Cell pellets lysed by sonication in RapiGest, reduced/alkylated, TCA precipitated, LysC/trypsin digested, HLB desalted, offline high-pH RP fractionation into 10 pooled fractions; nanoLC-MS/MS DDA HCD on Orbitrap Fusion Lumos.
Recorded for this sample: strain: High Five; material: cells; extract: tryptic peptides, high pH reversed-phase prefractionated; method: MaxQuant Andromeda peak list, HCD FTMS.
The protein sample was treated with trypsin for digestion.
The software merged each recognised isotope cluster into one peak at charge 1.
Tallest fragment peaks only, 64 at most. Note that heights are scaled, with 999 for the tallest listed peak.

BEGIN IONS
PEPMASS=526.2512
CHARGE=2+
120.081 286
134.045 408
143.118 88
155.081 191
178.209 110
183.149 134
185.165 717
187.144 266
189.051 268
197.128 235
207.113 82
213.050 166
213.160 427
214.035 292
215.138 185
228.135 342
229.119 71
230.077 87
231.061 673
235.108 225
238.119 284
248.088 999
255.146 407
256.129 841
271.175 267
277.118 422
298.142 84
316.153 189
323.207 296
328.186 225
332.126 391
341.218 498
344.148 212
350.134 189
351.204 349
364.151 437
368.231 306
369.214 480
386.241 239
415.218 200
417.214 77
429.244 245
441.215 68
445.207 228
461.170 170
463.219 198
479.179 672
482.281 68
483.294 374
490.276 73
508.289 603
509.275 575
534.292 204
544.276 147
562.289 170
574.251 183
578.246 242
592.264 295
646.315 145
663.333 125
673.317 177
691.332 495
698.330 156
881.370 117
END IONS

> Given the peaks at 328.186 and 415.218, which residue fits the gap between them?
The gap amounts to 87.032; the matching residue is serine (S) at residue mass 87.032.

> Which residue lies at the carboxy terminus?
Aspartate, i.e. D.

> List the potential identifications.
VLDSFEIND (confidence 99%)

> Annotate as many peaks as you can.
248.088 → y2
185.165 → a2
231.061 → y2-17
479.179 → internal DSFE
691.332 → b6
364.151 → internal SFE
213.160 → b2
134.045 → y1
332.126 → internal DSF-18
120.081 → immonium F
328.186 → b3
344.148 → y3-17
534.292 → a5
415.218 → b4
463.219 → internal LDSF
316.153 → internal LDS
350.134 → internal DSF
673.317 → b6-18
562.289 → b5
544.276 → b5-18
663.333 → a6
230.077 → y2-18
298.142 → internal LDS-18

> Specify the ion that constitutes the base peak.
m/z 248.088 = y2; the last 2 residues (ND), charge 1+.

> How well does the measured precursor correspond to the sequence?
Referenced to the computed m/z of 526.2508, the error is +0.8 ppm.

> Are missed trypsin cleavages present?
It has none.

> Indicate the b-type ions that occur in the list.
b2, b3, b4, b5 and b6.